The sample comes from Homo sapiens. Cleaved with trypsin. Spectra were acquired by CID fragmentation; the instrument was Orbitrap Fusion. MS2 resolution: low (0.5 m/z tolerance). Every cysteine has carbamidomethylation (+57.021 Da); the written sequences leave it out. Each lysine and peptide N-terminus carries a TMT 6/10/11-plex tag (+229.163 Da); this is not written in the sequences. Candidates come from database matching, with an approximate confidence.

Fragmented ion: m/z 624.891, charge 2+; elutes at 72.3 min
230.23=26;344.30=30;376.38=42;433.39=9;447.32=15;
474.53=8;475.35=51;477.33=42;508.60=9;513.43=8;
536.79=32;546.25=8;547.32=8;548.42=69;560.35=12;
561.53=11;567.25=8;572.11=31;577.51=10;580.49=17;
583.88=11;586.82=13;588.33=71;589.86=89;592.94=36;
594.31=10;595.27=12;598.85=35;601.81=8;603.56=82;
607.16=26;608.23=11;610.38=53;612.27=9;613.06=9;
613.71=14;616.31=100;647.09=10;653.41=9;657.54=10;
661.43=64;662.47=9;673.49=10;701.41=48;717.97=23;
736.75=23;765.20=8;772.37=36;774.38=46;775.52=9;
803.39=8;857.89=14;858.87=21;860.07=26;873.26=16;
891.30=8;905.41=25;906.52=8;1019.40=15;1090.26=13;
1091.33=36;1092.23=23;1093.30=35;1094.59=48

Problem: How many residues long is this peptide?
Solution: 7 residues in total.

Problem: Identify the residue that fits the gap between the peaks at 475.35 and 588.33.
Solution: The peaks are 112.98 apart, matching leucine or isoleucine (L/I) with residue mass 113.08.

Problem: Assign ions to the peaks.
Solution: {"y1": 376.38, "y2": 477.33, "y3": 548.42, "y4": 661.43, "y5": 774.38, "y6": 905.41, "b1": 344.30, "b2": 475.35, "b3": 588.33, "b4": 701.41, "b5": 772.37, "a2": 447.32, "a3": 560.35, "parent-H2O^2": 616.31, "y4+i": 662.47, "y5+i": 775.52, "y6+i": 906.52}

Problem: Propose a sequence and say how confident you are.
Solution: NMLLATK - 0.99

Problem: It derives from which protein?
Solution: Transcription factor AP-2-alpha (TFAP2A, P05549), residues 336 to 342 (shared; other genes: 1).

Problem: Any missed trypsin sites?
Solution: None.

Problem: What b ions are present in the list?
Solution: b1, b2, b3, b4 and b5.